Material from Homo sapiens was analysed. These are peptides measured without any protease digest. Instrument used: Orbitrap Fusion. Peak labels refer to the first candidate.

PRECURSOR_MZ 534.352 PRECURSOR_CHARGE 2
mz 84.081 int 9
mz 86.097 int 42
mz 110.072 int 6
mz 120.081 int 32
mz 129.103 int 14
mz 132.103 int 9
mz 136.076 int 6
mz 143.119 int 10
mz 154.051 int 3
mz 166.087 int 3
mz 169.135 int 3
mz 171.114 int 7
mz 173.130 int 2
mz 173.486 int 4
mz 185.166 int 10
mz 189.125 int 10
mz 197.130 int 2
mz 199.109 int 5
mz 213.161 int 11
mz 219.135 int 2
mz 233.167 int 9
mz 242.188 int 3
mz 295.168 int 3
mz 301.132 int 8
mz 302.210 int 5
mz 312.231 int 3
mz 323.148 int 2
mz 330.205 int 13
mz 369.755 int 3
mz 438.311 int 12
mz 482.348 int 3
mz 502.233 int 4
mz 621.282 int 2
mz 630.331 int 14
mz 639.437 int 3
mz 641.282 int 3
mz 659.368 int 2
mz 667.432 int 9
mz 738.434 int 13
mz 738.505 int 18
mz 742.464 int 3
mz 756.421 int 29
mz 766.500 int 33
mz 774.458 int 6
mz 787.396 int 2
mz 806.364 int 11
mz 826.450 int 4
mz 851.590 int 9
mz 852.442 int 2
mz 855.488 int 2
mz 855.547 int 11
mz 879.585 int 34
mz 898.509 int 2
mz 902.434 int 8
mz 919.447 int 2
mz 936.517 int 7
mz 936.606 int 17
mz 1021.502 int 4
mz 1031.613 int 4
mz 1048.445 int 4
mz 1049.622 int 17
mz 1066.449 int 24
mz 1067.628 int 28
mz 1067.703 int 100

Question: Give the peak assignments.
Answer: 132.103 is y_1 +I | 189.125 is y_2 +G | 302.210 is y_3 +L | 742.464 is y_7 | 855.547 is y_8 +L | 213.161 is b_2 +VL | 482.348 is b_4 +LR | 667.432 is b_6 +QG | 766.500 is b_7 +V | 879.585 is b_8 +L | 936.606 is b_9 +G | 171.114 is y_2-H2O | 185.166 is a_2 | 639.437 is a_6 | 738.505 is a_7 | 851.590 is a_8 | 1067.703 is p | 86.097 is immonium L/I

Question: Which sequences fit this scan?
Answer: VLLRQGVLGI
Confidence in the match: 99%

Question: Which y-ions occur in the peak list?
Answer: y1, y2, y3, y7 and y8.

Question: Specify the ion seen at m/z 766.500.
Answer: m/z 766.500 is labelled b_7, which refers to the first 7 residues (VLLRQGV), charge 1+.

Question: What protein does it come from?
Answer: Small ribosomal subunit protein uS3 (RPS3, P23396), residues 175 to 184.